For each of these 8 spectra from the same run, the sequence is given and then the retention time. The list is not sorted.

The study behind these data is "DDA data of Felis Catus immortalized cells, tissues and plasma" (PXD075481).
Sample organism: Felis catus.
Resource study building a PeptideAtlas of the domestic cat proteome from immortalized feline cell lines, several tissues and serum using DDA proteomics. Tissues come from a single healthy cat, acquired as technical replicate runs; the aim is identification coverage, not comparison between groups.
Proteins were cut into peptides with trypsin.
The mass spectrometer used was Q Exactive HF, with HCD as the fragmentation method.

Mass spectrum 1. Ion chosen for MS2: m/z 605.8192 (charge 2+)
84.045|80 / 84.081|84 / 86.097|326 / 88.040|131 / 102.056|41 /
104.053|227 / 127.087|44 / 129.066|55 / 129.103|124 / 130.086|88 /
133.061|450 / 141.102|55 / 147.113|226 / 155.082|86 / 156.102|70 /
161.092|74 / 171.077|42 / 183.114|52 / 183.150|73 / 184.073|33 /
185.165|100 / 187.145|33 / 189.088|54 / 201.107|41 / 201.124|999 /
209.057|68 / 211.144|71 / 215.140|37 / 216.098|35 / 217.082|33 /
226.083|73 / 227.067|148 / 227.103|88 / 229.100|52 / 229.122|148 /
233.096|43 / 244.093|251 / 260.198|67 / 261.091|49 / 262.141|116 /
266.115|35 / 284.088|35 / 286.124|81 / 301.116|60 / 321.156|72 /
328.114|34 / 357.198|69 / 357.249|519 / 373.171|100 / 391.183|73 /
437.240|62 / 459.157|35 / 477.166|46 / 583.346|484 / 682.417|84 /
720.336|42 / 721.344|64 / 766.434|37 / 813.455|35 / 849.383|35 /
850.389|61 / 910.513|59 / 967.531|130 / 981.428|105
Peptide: DQGPMVPEPLK
Confidence: 99%
What each peak is:
* 147.113 = y1
* 260.198 = y2
* 357.249 = y3
* 583.346 = y5
* 682.417 = y6
* 813.455 = y7
* 910.513 = y8
* 967.531 = y9
* 244.093 = b2
* 301.116 = b3
* 129.103 = y1-18
* 130.086 = y1-17
* 226.083 = b2-18
* 227.067 = b2-17
* 284.088 = b3-17
* 88.040 = a1
* 216.098 = a2
* 127.087 = GP-28 internal
* 155.082 = GP internal
* 183.150 = PL-28 internal
* 201.107 = PM-28 internal
* 211.144 = PL internal
* 227.103 = PE internal
* 229.100 = PM internal
* 286.124 = GPM internal
* 437.240 = PEPL internal
* 84.045 = E-18 immonium
* 84.081 = K-17 immonium
* 86.097 = L/I immonium
* 102.056 = E immonium
* 104.053 = M immonium
Retention time: 50.4 min

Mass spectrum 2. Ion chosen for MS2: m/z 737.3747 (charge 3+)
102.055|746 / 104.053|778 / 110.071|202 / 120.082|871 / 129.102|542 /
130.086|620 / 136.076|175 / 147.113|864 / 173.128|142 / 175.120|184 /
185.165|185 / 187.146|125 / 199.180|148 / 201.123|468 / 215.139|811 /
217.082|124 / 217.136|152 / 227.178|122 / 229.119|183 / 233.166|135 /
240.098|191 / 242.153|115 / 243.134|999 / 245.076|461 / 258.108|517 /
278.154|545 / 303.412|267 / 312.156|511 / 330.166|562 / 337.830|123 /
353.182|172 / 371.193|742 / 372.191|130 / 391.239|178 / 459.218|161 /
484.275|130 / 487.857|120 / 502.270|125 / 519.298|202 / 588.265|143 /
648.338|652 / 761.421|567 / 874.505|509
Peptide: IESLEFLDEMELLEQLMK
Confidence: 99%
What each peak is:
* 147.113 = y1
* 278.154 = y2
* 391.239 = y3
* 519.298 = y4
* 648.338 = y5
* 761.421 = y6
* 874.505 = y7
* 243.134 = b2
* 330.166 = b3
* 129.102 = y1-18
* 130.086 = y1-17
* 312.156 = b3-18
* 215.139 = a2
* 173.128 = SL-28 internal
* 199.180 = LL-28 internal
* 201.123 = SL internal
* 217.082 = ES internal
* 227.178 = LL internal
* 229.119 = LD internal
* 240.098 = EQ-18 internal
* 245.076 = DE internal
* 258.108 = EQ internal
* 353.182 = LEQ-18 internal
* 371.193 = LEQ internal
* 484.275 = LLEQ internal
* 102.055 = E immonium
* 104.053 = M immonium
* 120.082 = F immonium
Retention time: 220.5 min

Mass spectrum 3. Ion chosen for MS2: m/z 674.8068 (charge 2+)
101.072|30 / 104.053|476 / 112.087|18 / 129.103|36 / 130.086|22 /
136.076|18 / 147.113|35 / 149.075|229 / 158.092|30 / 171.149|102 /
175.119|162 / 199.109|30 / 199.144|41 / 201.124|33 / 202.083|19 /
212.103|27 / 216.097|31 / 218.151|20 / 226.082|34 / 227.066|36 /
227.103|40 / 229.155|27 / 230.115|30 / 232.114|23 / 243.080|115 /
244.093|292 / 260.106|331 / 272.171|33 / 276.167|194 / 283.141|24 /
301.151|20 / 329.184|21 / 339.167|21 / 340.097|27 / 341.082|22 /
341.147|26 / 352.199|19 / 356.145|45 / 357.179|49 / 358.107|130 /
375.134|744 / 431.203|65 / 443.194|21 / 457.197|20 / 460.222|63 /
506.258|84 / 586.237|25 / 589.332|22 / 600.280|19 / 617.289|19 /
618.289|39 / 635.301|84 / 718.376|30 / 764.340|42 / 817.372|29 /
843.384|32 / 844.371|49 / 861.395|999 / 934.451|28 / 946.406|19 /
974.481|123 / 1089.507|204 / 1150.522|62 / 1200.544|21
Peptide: MQDIPEETETR
Confidence: 99%
What each peak is:
* 175.119 = y1
* 276.167 = y2
* 506.258 = y4
* 635.301 = y5
* 764.340 = y6
* 861.395 = y7
* 431.203 = y7^2+
* 974.481 = y8
* 1089.507 = y9
* 260.106 = b2
* 375.134 = b3
* 158.092 = y1-17
* 617.289 = y5-18
* 843.384 = y7-18
* 844.371 = y7-17
* 1200.544 = y10-17
* 600.280 = y10-18^2+
* 243.080 = b2-17
* 358.107 = b3-17
* 232.114 = a2
* 199.109 = PE-28 internal
* 216.097 = QD-28 internal
* 227.103 = PE internal
* 244.093 = QD internal
* 356.145 = PEE internal
* 357.179 = QDI internal
* 457.197 = PEET internal
* 586.237 = PEETE internal
* 101.072 = Q immonium
* 104.053 = M immonium
* 112.087 = R-17 immonium
Retention time: 25.4 min

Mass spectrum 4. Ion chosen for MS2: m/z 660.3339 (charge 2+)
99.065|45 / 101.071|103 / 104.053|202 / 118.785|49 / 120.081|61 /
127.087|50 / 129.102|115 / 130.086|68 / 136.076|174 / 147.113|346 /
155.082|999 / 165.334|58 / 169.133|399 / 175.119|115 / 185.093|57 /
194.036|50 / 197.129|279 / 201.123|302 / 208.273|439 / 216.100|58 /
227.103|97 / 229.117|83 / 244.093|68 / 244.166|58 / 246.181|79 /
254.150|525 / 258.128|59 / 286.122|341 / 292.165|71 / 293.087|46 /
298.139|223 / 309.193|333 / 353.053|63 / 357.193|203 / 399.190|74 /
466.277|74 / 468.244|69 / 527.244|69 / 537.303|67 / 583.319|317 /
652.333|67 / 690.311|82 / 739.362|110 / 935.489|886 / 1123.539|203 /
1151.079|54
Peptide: VPGMPVSDQYVK
Confidence: 99%
What each peak is:
* 147.113 = y1
* 246.181 = y2
* 537.303 = y4
* 652.333 = y5
* 739.362 = y6
* 935.489 = y8
* 468.244 = y8^2+
* 1123.539 = y10
* 197.129 = b2
* 254.150 = b3
* 129.102 = y1-18
* 130.086 = y1-17
* 169.133 = a2
* 127.087 = PG-28 internal
* 155.082 = PG internal
* 244.093 = DQ internal
* 286.122 = PGM internal
* 399.190 = PVSD internal
* 527.244 = PVSDQ internal
* 690.311 = PVSDQY internal
* 101.071 = Q immonium
* 104.053 = M immonium
* 136.076 = Y immonium
Retention time: 53.5 min

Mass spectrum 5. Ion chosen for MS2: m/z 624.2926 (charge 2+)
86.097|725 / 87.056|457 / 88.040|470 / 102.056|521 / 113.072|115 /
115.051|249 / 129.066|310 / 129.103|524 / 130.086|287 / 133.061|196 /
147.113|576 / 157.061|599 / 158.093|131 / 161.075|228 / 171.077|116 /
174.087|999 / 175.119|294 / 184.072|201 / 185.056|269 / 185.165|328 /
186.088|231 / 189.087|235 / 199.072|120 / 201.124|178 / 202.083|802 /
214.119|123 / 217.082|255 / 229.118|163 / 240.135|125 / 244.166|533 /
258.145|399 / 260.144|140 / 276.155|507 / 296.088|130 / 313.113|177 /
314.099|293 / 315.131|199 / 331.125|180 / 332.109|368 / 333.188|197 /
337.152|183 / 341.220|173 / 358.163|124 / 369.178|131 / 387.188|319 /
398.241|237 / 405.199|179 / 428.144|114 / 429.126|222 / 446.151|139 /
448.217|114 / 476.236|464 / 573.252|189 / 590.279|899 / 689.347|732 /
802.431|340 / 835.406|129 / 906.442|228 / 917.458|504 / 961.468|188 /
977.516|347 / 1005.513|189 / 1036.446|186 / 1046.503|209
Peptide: NSEDLVNAEEK
Confidence: 99%
What each peak is:
* 147.113 = y1
* 276.155 = y2
* 405.199 = y3
* 476.236 = y4
* 590.279 = y5
* 689.347 = y6
* 802.431 = y7
* 917.458 = y8
* 1046.503 = y9
* 202.083 = b2
* 331.125 = b3
* 446.151 = b4
* 129.103 = y1-18
* 130.086 = y1-17
* 258.145 = y2-18
* 387.188 = y3-18
* 573.252 = y5-17
* 184.072 = b2-18
* 185.056 = b2-17
* 313.113 = b3-18
* 314.099 = b3-17
* 428.144 = b4-18
* 429.126 = b4-17
* 87.056 = a1
* 174.087 = a2
* 158.093 = NA-28 internal
* 186.088 = NA internal
* 189.087 = SE-28 internal
* 199.072 = SE-18 internal
* 201.124 = DL-28 internal
* 214.119 = VN internal
* 217.082 = SE internal
* 229.118 = DL internal
* 315.131 = NAE internal
* 332.109 = SED internal
* 358.163 = EDL internal
* 398.241 = LVNA internal
* 86.097 = L/I immonium
* 88.040 = D immonium
* 102.056 = E immonium
Retention time: 17.1 min

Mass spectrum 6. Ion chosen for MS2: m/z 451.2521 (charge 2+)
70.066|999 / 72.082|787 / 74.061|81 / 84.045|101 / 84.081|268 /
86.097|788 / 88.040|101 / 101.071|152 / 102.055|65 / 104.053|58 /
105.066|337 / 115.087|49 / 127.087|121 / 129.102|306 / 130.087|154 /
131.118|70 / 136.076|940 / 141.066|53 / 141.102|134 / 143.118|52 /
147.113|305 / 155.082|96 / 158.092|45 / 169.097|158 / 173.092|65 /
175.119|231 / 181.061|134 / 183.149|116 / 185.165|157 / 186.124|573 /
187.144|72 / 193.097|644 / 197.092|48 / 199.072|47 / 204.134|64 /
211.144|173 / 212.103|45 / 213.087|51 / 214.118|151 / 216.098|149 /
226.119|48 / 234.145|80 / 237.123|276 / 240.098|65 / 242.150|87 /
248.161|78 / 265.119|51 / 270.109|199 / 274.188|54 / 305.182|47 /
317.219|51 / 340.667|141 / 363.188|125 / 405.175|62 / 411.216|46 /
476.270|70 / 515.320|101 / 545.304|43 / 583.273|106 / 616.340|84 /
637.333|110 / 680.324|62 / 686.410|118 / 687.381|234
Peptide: SQPLISEK
Confidence: 98%
What each peak is:
* 147.113 = y1
* 363.188 = y3
* 476.270 = y4
* 686.410 = y6
* 216.098 = b2
* 129.102 = y1-18
* 130.087 = y1-17
* 199.072 = b2-17
* 70.066 = P immonium
* 84.045 = E-18 immonium
* 84.081 = K-17 immonium
* 86.097 = L/I immonium
* 101.071 = Q immonium
* 102.055 = E immonium
Retention time: 13.1 min

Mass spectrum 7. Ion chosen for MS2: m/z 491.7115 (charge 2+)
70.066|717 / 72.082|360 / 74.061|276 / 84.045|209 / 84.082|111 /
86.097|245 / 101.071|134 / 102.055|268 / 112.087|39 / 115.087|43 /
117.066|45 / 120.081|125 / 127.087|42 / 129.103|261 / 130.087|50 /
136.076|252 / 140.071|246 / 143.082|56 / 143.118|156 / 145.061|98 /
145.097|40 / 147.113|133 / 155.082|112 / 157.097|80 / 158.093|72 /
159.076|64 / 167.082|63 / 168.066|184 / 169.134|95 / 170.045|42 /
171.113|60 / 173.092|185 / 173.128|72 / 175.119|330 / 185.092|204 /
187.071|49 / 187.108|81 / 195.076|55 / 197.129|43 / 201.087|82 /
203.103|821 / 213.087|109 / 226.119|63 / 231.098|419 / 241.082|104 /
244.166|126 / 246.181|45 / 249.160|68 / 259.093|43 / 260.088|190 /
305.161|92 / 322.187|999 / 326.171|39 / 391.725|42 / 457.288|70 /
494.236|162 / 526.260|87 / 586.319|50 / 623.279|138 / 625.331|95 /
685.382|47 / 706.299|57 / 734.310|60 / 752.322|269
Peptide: TEEEGDFR
Confidence: 99%
What each peak is:
* 175.119 = y1
* 322.187 = y2
* 494.236 = y4
* 623.279 = y5
* 752.322 = y6
* 231.098 = b2
* 158.093 = y1-17
* 305.161 = y2-17
* 734.310 = y6-18
* 213.087 = b2-18
* 74.061 = a1
* 203.103 = a2
* 84.045 = E-18 immonium
* 102.055 = E immonium
* 112.087 = R-17 immonium
* 120.081 = F immonium
Retention time: 11.5 min

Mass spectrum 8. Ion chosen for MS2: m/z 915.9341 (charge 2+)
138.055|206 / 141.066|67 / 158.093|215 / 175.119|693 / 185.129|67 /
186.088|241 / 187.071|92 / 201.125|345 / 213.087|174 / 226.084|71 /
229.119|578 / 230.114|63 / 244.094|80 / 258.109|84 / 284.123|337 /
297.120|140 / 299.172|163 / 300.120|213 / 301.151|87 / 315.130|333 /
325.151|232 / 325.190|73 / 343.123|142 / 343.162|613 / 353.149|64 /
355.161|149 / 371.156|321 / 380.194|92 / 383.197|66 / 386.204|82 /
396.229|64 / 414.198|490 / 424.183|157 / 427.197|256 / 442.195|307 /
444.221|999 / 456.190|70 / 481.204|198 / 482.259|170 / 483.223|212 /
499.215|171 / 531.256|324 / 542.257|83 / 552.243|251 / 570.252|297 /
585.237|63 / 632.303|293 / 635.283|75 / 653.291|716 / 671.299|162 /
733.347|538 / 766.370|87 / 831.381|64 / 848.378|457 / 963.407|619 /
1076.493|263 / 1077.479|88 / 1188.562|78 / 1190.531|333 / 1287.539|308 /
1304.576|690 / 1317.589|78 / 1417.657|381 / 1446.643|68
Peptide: VENALNNLDDTTSPGDR
Confidence: 99%
What each peak is:
* 175.119 = y1
* 444.221 = y4
* 531.256 = y5
* 632.303 = y6
* 733.347 = y7
* 848.378 = y8
* 963.407 = y9
* 1076.493 = y10
* 1190.531 = y11
* 1304.576 = y12
* 1417.657 = y13
* 229.119 = b2
* 343.162 = b3
* 414.198 = b4
* 158.093 = y1-17
* 427.197 = y4-17
* 1287.539 = y12-17
* 325.151 = b3-18
* 201.125 = a2
* 386.204 = a4
* 185.129 = AL internal
* 186.088 = NA internal
* 226.084 = EN-18 internal
* 244.094 = EN internal
* 297.120 = ENA-18 internal
* 299.172 = NAL internal
* 315.130 = ENA internal
Retention time: 47.2 min